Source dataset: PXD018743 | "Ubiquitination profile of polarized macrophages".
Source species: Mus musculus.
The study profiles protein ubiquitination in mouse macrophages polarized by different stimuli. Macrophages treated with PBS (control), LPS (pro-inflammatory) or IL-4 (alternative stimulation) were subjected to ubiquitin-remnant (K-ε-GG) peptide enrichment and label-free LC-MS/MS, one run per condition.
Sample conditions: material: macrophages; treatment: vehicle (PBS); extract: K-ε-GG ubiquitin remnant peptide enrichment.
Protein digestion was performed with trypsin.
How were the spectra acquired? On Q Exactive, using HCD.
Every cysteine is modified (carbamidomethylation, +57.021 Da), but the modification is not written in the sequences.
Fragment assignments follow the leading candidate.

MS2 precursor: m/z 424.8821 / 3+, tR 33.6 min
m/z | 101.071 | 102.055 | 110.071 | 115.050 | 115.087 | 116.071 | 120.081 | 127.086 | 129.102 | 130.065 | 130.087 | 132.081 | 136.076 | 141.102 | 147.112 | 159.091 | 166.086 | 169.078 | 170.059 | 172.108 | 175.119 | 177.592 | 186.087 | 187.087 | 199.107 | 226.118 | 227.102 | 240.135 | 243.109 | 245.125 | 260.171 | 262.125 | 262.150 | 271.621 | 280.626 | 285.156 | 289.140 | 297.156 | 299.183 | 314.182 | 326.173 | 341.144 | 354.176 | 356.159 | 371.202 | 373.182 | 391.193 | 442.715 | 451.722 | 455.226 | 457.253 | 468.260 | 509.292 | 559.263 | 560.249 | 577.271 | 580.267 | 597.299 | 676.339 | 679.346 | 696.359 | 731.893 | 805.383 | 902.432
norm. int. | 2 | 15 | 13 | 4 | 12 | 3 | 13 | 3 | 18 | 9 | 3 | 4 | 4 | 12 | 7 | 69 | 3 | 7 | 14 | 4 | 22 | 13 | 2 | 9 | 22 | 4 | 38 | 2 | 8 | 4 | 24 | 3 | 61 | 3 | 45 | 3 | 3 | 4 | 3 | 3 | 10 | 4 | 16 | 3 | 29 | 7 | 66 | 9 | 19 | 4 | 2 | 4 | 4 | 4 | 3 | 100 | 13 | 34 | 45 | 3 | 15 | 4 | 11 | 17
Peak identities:
  101.071 Q immonium
  102.055 E immonium
  159.091 W immonium
  175.119 y1
  177.592 b2-NH3++
  199.107 int PE-CO
  226.118 b3-NH3++
  227.102 int PE
  245.125 y2-NH3
  262.150 y2
  280.626 y4-NH3++
  289.140 y4++
  326.173 int PEV
  354.176 b2-NH3
  371.202 b2
  373.182 y3-H2O
  391.193 y3
  442.715 y7-H2O++
  451.722 y7++
  468.260 b3
  559.263 y4-H2O
  560.249 y4-NH3
  577.271 y4
  580.267 b4-NH3
  597.299 b4
  676.339 y5
  679.346 b5-NH3
  696.359 b5
  805.383 y6
  902.432 y7
Best candidate: K[GG]QPEVWESR
Reliability: 99%
Other candidates: none
Formula: C55H85N17O18
Mass error: -1.1 ppm
Matched intensity: 76%
Bonds covered: 7 of 8
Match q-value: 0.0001
Neutral mass: 1271.624 Da